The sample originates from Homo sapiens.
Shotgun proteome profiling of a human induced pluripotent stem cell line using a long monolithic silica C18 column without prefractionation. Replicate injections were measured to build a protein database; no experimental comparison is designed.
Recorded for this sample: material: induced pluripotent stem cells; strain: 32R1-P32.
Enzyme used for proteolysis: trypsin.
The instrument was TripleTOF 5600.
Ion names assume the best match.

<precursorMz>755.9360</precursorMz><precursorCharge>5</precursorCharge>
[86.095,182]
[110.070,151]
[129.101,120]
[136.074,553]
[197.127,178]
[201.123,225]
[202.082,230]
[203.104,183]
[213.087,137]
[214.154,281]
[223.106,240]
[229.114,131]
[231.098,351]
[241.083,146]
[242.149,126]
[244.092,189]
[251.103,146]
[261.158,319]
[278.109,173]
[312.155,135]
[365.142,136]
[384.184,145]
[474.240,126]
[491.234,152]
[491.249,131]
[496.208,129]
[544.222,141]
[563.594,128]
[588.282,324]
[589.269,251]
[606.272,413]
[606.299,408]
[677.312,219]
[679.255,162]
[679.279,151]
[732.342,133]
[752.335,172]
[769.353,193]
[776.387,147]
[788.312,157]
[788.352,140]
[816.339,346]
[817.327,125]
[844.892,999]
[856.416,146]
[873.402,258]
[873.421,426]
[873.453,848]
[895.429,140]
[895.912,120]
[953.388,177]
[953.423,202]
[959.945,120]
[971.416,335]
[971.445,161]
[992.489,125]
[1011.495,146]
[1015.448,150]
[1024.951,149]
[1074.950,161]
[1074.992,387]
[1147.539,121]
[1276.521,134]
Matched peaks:
86.10  L/I immonium
110.07  H immonium
129.10  y1-H2O
136.07  Y immonium
197.13  int PV
201.12  int IS
202.08  int SN
203.10  int TE-CO
213.09  int TE-H2O
214.15  a2
223.11  int SY-CO
231.10  int TE
242.15  b2
244.09  int DQ
251.10  int SY
261.16  y2
312.16  b3-NH3
474.24  b4-H2O
491.25  y4
563.59  y15+++
588.28  b5-H2O
589.27  b5-NH3
606.27  y5
606.30  b5
677.31  y6
752.34  precursor-H2O^5
769.35  b6
776.39  y7
844.89  y15++
856.42  y8-NH3
873.42  y8
953.39  b8-H2O
971.42  b8
992.49  y9-H2O
1015.45  y18-H2O++
1074.95  y19++
1147.54  y10
Putative peptide: QISYNYSDLDQSNVTEETPEGEEHHPVADTENK (fairly high)
PTMs: none
Chemical formula: C158H235N43O65
Precursor mass error: +0.8 ppm
Bonds covered: 13 of 32
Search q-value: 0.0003
Protein: SERPINE1 mRNA-binding protein 1 (SERBP1, Q8NC51)
Position in protein: 241-273
Organism: Homo sapiens
Observed mass: 3774.644 Da
Order taken from the database: Q1-I2, S3-N5, S7-D8, L9-V14, T15-T18, P19-E23, T30-E31, N32-K33